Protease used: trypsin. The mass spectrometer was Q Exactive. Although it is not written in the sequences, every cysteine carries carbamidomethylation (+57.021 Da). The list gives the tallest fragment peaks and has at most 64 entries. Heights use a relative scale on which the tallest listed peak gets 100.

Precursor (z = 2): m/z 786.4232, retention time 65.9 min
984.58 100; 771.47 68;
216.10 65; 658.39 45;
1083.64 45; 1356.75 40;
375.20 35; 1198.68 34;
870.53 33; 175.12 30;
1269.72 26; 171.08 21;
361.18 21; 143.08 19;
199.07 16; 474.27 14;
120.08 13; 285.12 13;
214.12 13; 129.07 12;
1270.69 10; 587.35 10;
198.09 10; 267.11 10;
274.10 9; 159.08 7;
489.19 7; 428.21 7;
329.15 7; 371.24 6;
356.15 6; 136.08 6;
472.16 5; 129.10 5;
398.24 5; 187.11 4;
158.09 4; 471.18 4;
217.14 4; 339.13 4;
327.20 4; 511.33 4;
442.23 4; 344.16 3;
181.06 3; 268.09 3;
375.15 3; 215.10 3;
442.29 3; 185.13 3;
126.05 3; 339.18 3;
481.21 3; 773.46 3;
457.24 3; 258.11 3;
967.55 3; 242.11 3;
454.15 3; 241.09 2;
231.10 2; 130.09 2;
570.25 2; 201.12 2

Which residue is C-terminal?
That is arginine (R).

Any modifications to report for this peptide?
No, none to report.

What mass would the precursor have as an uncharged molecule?
1570.832 Da, found by subtracting 1.00728 from the m/z and multiplying the difference by 2.

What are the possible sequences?
NTSADVNVIALIGER - 0.99

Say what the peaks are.
y1-NH3+ at 158.09, internal-SA at 159.08, y1+ at 175.12, internal-IA at 185.13, internal-DV-CO at 187.11, b2-H2O+ at 198.09, b2-NH3+ at 199.07, internal-VN at 214.12, internal-DV at 215.10, b2+ at 216.10, internal-SAD at 274.10, b3-H2O+ at 285.12, internal-NVI at 327.20, internal-DVN at 329.15, y3-NH3+ at 344.16, b4-H2O+ at 356.15, y3+ at 361.18, internal-TSAD at 375.15, internal-NVIA at 398.24, internal-DVNV at 428.21, y4-NH3+ at 457.24, b5-H2O+ at 471.18, b5-NH3+ at 472.16, y4+ at 474.27, b5+ at 489.19, b6-H2O+ at 570.25, y5+ at 587.35, y6+ at 658.39, y7+ at 771.47, y8+ at 870.53, y9-NH3+ at 967.55, y9+ at 984.58, y10+ at 1083.64, y11+ at 1198.68, y12+ at 1269.72, y13+ at 1356.75

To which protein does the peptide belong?
Flagellum-specific ATP synthase (HMPREF9195_02251, A0AA87TFL1, Treponema medium), residues 182 to 196.